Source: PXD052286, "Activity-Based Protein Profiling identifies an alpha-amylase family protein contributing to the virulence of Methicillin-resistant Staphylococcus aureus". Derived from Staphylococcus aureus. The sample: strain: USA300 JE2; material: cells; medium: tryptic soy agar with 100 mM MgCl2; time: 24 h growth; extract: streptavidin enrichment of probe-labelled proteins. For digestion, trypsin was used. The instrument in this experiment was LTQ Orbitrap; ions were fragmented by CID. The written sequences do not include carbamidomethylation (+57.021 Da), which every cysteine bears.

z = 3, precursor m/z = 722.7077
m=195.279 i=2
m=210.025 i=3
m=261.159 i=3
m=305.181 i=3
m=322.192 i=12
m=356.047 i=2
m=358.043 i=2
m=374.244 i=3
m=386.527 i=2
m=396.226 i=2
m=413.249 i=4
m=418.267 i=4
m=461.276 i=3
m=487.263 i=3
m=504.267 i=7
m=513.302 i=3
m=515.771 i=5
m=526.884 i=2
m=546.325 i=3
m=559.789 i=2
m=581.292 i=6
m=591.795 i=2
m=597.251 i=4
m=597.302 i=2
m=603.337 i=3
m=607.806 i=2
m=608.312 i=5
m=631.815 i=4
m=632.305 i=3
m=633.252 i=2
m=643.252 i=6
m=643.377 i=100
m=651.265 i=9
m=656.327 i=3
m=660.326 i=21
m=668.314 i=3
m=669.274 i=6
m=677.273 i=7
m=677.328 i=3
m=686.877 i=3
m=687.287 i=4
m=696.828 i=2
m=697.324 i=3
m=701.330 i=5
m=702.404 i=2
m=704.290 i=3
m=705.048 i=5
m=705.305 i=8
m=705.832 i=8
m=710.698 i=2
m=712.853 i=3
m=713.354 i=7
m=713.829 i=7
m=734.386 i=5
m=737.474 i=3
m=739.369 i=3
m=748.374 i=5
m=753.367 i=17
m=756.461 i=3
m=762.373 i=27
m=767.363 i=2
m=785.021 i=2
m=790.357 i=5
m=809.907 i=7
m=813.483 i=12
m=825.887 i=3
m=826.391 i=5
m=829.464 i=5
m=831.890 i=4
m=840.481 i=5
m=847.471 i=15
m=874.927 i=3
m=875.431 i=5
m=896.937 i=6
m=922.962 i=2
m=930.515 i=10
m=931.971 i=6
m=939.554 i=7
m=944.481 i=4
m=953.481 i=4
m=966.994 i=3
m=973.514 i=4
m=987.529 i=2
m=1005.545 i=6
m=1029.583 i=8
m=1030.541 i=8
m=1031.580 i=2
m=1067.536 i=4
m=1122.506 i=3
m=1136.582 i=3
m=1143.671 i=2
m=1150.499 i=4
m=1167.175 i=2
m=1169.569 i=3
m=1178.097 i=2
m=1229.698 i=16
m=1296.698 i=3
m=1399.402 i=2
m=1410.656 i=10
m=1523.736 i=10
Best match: FIISSWLGTMGCGLPGAIASK (99%)
Formula: C98H156N24O27S2
Calculated mass: 2165.1013 Da
Share of listed intensity explained: 46%
Bond coverage: 16 of 20
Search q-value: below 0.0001
Precursor neutral mass: 2165.101 Da
Residues the ladder does not order: F1-I2, G16-A17, A19-K21
Assigned peaks: [(305.181, "y3 +ASK"), (418.267, "y4 +I"), (546.325, "y6 +GA"), (643.377, "y7 +P"), (322.192, "y7++"), (756.461, "y8 +L"), (813.483, "y9 +G"), (973.514, "y10 +C"), (487.263, "y10++"), (1030.541, "y11 +G"), (515.771, "y11++"), (581.292, "y12++ +M"), (631.815, "y13++ +T"), (660.326, "y14++ +G"), (809.907, "y16++ +WL"), (896.937, "y18++ +SS"), (953.481, "y19++ +I"), (261.159, "b2 +FI"), (374.244, "b3 +I"), (461.276, "b4 +S"), (734.386, "b6 +SW"), (847.471, "b7 +L"), (1005.545, "b9 +GT"), (1136.582, "b10 +M"), (1410.656, "b13 +GCG"), (1523.736, "b14 +L"), (944.481, "y19-H2O++"), (829.464, "b7-H2O"), (987.529, "b9-H2O")]